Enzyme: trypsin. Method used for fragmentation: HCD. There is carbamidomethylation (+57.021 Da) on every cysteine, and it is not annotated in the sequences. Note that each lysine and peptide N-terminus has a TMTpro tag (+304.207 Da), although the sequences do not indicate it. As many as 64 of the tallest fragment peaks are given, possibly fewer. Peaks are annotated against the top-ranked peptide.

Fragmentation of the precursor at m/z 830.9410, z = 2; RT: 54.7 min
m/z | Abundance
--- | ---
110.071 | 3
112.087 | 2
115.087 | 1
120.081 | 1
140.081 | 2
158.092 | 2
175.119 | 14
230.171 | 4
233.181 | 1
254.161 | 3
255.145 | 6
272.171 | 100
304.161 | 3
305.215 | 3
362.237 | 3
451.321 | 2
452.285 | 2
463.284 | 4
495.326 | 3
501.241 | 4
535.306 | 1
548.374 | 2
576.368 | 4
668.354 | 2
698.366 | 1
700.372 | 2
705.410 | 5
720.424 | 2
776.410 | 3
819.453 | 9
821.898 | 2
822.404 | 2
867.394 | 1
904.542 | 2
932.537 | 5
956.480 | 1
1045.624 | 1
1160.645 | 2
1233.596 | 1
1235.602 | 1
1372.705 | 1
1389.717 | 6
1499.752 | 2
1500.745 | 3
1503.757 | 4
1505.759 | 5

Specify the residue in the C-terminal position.
Arginine, i.e. R.

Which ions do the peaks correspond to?
175.12	y1 +R
272.17	y2 +P
501.24	y4 +ND
956.48	y8
362.24	b1 +G
463.28	b2 +T
576.37	b3 +I
705.41	b4 +E
819.45	b5 +N
932.54	b6 +I
1045.62	b7 +L
1160.65	b8 +D
1389.72	b10 +ND
158.09	y1-NH3
254.16	y2-H2O
255.15	y2-NH3
548.37	a3
904.54	a6
112.09	immonium R-NH3
305.22	intact tag

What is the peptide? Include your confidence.
GTIENILDNDPR
Reliability: 90%

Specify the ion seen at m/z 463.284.
The annotation at m/z 463.284 is b2, which stands for the first 2 residues (GT), charge 1+.

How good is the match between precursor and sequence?
We calculate m/z 830.9449, so the error is -4.7 ppm.

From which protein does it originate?
M-phase inducer phosphatase 1 (CDC25A, P30304), residues 324 to 335.